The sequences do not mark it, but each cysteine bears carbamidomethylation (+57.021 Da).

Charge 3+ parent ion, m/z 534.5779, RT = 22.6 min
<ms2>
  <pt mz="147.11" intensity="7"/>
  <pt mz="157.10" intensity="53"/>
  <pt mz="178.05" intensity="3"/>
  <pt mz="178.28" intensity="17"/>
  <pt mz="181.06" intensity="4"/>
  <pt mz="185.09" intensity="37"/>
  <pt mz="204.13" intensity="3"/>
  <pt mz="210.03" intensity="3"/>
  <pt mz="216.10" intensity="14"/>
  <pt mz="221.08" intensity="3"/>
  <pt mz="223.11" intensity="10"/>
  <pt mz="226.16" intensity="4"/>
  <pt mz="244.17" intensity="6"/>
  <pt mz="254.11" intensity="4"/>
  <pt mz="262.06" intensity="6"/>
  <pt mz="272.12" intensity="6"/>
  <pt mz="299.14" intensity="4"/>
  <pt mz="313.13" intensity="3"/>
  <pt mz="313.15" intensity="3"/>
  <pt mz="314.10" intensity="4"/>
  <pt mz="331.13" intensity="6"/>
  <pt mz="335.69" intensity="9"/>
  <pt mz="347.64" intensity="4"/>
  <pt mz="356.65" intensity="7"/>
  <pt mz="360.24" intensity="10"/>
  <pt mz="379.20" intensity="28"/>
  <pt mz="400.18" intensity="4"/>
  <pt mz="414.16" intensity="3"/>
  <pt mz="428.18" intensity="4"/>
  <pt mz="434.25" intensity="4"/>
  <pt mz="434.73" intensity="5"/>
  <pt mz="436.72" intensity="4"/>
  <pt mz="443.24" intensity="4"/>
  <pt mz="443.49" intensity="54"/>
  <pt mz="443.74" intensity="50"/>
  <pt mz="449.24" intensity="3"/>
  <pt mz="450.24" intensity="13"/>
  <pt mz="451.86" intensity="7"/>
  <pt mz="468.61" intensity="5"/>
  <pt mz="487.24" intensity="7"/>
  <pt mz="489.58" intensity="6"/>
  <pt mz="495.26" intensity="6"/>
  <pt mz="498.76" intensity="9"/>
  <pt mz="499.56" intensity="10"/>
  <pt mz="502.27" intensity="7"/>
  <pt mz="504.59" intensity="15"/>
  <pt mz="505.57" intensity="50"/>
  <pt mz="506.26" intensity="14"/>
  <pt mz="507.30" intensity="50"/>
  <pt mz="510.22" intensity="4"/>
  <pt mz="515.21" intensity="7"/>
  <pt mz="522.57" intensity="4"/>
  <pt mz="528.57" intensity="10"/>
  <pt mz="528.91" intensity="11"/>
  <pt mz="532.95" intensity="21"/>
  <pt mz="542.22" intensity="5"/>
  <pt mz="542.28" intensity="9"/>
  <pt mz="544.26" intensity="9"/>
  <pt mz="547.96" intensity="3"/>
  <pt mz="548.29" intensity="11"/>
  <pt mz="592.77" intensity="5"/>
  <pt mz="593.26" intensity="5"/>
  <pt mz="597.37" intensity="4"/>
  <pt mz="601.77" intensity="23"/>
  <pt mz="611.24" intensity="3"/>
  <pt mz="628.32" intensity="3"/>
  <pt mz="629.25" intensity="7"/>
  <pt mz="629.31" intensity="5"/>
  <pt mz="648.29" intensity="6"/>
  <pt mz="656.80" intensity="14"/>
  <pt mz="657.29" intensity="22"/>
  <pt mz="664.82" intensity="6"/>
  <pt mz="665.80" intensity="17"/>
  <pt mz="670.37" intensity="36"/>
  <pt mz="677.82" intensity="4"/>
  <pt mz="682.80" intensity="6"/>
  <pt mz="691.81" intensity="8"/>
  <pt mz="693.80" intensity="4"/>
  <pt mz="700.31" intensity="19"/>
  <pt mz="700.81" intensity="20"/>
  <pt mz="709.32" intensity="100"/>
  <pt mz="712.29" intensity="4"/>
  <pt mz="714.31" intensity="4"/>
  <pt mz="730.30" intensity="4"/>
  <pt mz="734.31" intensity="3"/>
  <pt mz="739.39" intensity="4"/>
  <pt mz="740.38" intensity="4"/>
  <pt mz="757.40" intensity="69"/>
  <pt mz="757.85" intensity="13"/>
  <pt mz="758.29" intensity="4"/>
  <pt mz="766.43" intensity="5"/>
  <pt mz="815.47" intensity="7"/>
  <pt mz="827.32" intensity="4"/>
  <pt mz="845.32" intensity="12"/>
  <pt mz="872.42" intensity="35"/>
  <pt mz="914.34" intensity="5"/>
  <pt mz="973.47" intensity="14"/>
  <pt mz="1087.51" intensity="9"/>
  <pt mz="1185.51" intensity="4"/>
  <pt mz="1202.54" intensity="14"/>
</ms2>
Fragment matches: y(1) = 147.11, a(2) = 157.10, b(2) = 185.09, y(2) = 204.13, int. SQ = 216.10, b(3)-H2O = 254.11, b(3) = 272.12, int. PSQ = 313.15, int. SQD = 331.13, y(5)(2+) = 335.69, y(3) = 360.24, y(6)(2+) = 379.20, b(4) = 400.18, int. PSQD = 428.18, y(7)(2+) = 436.72, y(8)(2+) = 487.24, y(13)(3+) = 505.57, y(4) = 507.30, b(5) = 515.21, p-H2O(3+) = 528.57, p-NH3(3+) = 528.91, int. PSQDN = 542.22, y(9)(2+) = 544.26, y(10)-H2O(2+) = 592.77, y(10)-NH3(2+) = 593.26, y(10)(2+) = 601.77, b(6)-H2O = 611.24, b(6) = 629.25, y(11)-H2O(2+) = 656.80, y(11)-NH3(2+) = 657.29, y(11)(2+) = 665.80, y(5) = 670.37, y(12)-H2O(2+) = 700.31, y(12)-NH3(2+) = 700.81, y(12)(2+) = 709.32, b(7)-H2O = 712.29, b(7) = 730.30, y(6)-H2O = 739.39, y(6)-NH3 = 740.38, y(6) = 757.40, y(13)(2+) = 757.85, b(8)-H2O = 827.32, b(8) = 845.32, y(7) = 872.42, b(9)-H2O = 914.34, y(8) = 973.47, y(9) = 1087.51, y(10)-NH3 = 1185.51, y(10) = 1202.54
Proposed peptide: SPSQDNTDSYFRGK
Probability correct: 0.99
Mods: none; Calculated mass: 1600.7118 Da; Precursor mass error: +0.1 ppm; Intensity explained: 66%; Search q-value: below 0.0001; Precursor neutral mass: 1600.712 Da; Residues whose order the peaks leave open: none

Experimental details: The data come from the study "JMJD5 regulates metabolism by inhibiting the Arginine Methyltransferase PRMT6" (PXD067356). Species in the dataset: Homo sapiens and Mus musculus. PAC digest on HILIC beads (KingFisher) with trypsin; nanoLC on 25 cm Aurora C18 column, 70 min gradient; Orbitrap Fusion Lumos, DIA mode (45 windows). Sample conditions: genotype: JMJD5 wild type. The proteins had been digested by trypsin. Which instrument and fragmentation? Orbitrap Fusion Lumos and HCD.